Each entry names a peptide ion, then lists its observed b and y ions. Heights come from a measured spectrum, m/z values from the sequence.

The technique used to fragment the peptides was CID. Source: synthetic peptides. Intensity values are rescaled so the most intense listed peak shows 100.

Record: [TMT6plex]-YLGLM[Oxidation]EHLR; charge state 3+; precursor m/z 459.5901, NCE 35
#1 x=175.119 y=12 (y1)
#2 x=213.135 y=12 (y3^2+)
#3 x=288.203 y=25 (y2)
#4 x=351.174 y=56 (y5^2+)
#5 x=393.234 y=6 (b1)
#6 x=407.716 y=12 (y6^2+)
#7 x=425.262 y=50 (y3)
#8 x=506.318 y=12 (b2)
#9 x=545.284 y=38 (b7^2+)
#10 x=554.305 y=88 (y4)
#11 x=563.339 y=94 (b3)
#12 x=601.826 y=12 (b8^2+)
#13 x=676.423 y=100 (b4)
#14 x=701.340 y=38 (y5)
#15 x=952.501 y=6 (b6)

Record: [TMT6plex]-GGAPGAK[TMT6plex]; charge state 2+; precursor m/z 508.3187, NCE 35
#1 x=287.192 y=6 (b1)
#2 x=301.197 y=2 (y4^2+)
#3 x=336.716 y=2 (y5^2+)
#4 x=344.213 y=17 (b2)
#5 x=365.226 y=1 (y6^2+)
#6 x=376.276 y=18 (y1)
#7 x=415.250 y=67 (b3)
#8 x=447.313 y=9 (y2)
#9 x=504.334 y=1 (y3)
#10 x=569.324 y=5 (b5)
#11 x=601.387 y=100 (y4)
#12 x=640.362 y=10 (b6)
#13 x=672.424 y=8 (y5)
#14 x=729.446 y=10 (y6)

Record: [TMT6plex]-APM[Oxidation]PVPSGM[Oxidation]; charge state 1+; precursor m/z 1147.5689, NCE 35
#1 x=398.260 y=2 (b2)
#2 x=407.159 y=15 (y4)
#3 x=545.295 y=17 (b3)
#4 x=603.281 y=18 (y6)
#5 x=642.348 y=1 (b4)
#6 x=741.417 y=100 (b5)
#7 x=847.369 y=99 (y8)
#8 x=925.501 y=11 (b7)
#9 x=982.523 y=16 (b8)